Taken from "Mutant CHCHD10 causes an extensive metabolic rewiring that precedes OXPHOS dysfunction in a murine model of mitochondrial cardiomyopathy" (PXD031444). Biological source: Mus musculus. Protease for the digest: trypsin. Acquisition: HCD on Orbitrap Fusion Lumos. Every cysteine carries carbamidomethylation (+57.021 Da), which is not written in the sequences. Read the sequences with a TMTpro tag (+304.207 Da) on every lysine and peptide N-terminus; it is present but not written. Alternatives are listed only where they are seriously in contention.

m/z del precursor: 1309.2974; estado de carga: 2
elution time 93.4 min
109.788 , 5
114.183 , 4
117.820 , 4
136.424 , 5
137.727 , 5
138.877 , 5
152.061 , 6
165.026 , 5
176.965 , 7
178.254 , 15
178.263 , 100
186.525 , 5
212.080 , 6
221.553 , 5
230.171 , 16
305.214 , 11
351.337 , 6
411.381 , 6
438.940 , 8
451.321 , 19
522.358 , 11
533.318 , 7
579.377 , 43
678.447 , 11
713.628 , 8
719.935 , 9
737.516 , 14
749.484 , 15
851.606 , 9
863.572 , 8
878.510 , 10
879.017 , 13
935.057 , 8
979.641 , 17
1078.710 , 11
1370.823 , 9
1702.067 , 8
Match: KLEVYQSIADLAVGAK (secure, 99%)
Explained intensity: 40%
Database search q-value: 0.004
Source protein: Myosin-binding protein C, cardiac-type (Mybpc3, O70468)
Protein positions: 540-555
Protein's organism: Mus musculus
Stretches of unproven order: L2-E3, Y5-D10
Peaks accounted for: 305.214 -> intact tag | 451.321 -> y(1) | 522.358 -> y(2) | 579.377 -> y(3) | 678.447 -> y(4) | 737.516 -> b(1) | 749.484 -> y(5) | 878.510 -> b(10) 2+ | 879.017 -> b(10) 2+ isotope | 935.057 -> b(11) 2+ | 979.641 -> b(3) | 1078.710 -> b(4)